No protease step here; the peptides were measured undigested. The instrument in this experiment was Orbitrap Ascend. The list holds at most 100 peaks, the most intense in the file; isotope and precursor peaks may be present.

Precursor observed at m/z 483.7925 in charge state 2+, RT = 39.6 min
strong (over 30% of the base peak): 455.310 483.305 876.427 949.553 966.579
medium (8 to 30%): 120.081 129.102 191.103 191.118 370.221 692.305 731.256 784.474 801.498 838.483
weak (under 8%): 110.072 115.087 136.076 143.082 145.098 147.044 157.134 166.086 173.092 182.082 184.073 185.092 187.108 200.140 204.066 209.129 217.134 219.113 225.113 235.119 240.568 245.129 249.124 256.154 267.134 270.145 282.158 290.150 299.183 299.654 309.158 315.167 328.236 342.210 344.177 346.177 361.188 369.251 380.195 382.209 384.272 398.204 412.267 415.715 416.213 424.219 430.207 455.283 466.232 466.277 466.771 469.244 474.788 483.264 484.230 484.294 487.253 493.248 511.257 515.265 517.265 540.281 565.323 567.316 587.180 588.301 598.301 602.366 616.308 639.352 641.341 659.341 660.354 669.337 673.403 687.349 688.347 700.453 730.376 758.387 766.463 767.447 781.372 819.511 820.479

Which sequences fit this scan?
KAKKPFTF
Chance of being right: 0.99

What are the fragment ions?
166.09 y1
267.13 y2
511.26 y4
639.35 y5
767.45 y6
838.48 y7
200.14 b2
328.24 b3
700.45 b6
801.50 b7
249.12 y2-H2O
493.25 y4-H2O
820.48 y7-H2O
784.47 b7-NH3
474.79 parent-H2O(2+)
966.58 parent
120.08 F immonium

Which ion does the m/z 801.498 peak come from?
The peak at m/z 801.498 is b7: the first 7 residues (KAKKPFT), charge 1+.